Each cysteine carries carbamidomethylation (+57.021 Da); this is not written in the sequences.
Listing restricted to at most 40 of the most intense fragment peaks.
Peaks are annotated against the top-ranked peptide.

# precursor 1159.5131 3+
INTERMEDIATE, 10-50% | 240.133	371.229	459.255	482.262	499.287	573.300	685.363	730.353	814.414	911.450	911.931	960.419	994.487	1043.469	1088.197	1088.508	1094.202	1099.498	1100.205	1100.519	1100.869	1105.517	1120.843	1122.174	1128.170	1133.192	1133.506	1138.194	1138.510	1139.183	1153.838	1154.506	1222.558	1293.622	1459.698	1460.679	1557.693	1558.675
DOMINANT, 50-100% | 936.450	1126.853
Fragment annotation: -
Peptide: not identified

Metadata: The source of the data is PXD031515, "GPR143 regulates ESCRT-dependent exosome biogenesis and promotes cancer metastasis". Source organism: Homo sapiens. Measured on Q Exactive.